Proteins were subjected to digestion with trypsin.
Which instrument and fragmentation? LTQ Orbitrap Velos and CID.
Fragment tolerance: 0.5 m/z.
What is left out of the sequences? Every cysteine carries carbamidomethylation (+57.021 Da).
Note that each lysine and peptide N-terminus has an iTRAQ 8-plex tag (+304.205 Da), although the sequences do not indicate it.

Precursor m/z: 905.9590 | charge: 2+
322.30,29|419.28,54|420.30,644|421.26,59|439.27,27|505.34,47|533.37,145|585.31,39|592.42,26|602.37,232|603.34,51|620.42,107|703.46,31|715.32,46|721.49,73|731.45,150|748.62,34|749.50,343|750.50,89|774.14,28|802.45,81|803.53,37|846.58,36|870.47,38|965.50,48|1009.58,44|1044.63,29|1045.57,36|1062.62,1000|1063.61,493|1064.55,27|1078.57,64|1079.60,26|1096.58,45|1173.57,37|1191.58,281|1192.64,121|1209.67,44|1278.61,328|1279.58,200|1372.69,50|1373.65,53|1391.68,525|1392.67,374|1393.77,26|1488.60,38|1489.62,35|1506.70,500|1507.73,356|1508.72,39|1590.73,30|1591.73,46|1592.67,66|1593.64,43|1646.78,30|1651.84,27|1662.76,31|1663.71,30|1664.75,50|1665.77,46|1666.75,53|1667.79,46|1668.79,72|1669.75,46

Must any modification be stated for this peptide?
No, there is none to report.

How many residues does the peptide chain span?
Number of residues: 12.

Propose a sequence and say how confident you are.
DLSEPYSIYTYR 0.99

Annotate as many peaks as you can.
y8 1062.62 | b1 420.30 | y11 1391.68 | y8 iso1 1063.61 | y11 iso1 1392.67 | b4 749.50 | y10 1278.61 | y9 1191.58 | y4 or b3-18 602.37 | y10 iso1 1279.58 | b4-18 731.45 | b2 533.37 | y9 iso1 1192.64 | b3 620.42 | b4 iso1 750.50 | y6 802.45 | a4 721.49 | b7-18 1078.57 | y11-18 1373.65 | b9 1372.69 | y7 965.50 | a2 505.34 | y5 715.32 | b7 1096.58 | b8 1209.67 | b6 1009.58 | y4-17 585.31 | y9-18 1173.57 | y6 iso1 803.53 | y8-17 1045.57 | b5 846.58 | y8-18 1044.63 | y3 439.27 | a3 592.42

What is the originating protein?
N-alpha-acetyltransferase 30 (Naa30, D3ZWS6, Rattus norvegicus), residues 245 to 256.

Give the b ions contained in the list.
b1, b2, b3, b4, b5, b6, b7, b8 and b9.

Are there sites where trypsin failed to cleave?
Count: 0.

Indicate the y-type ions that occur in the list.
y3, y5, y6, y7, y8, y9, y10 and y11.